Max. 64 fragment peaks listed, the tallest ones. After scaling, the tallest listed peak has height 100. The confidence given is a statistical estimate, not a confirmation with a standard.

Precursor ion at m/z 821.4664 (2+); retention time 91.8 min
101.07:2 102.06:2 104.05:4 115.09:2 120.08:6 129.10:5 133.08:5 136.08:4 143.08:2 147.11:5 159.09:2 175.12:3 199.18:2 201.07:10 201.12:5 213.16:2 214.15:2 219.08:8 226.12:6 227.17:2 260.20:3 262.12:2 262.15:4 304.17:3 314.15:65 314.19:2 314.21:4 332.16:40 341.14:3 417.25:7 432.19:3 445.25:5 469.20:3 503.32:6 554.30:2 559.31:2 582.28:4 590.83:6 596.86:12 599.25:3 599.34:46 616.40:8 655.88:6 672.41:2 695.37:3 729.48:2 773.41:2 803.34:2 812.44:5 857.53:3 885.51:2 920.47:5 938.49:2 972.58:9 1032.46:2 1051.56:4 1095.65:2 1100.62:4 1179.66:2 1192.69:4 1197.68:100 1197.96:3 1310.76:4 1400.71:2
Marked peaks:
  147.11 y1 +K
  260.20 y2 +L
  503.32 y5 +GSV
  616.40 y6 +L
  729.48 y7 +I
  857.53 y8 +Q
  972.58 y9 +D
  1100.62 y10 +Q
  1197.68 y11 +P
  599.34 y11²⁺
  1310.76 y12 +L
  655.88 y12²⁺
  219.08 b2 +MS
  332.16 b3 +L
  445.25 b4 +L
  129.10 y1-H2O
  1179.66 y11-H2O
  590.83 y11-NH3²⁺
  201.07 b2-H2O
  314.15 b3-H2O
  304.17 a3
  417.25 a4
  199.18 internal-LL-CO
  201.12 internal-SL
  213.16 internal-VL
  226.12 internal-PQ
  227.17 internal-LL
  314.21 internal-SLL
  341.14 internal-PQD
  469.20 internal-PQDQ
  582.28 internal-PQDQI
  695.37 internal-PQDQIL
  101.07 immonium Q
  104.05 immonium M
Rank 1: MSLLPQDQILGSVLK - confident
Formula: C73H128N18O22S
Calculated mass: 1640.9171 Da
Precursor mass error: +0.7 ppm
Intensity explained: 80%
Cleavages seen: 11 of 14
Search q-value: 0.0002
Precursor neutral mass: 1640.918 Da
Order not fixed by the main ion series: M1-S2, G11-V13

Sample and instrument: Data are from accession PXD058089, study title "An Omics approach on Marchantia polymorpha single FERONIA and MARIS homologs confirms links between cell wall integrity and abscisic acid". The sample originates from Marchantia polymorpha. Thalli with rhizoids ground, urea/DTT extraction, chloroform-methanol precipitation, trypsin digest; pooled library SCX StageTip fractionation; EASY-nLC 1200 C18 nanoLC, Q Exactive Plus, data-dependent Top15 HCD. Conditions of this sample: run type: fraction series; material: thallus with rhizoids; pooled conditions: Tak-1, Tak-2, Mpfer-1, Mpmri-1; extract: strong cation exchange fractionation; fraction: SCX fraction 6. Proteins were cut into peptides with trypsin. The mass spectrometer used was Q Exactive Plus, with HCD as the fragmentation method.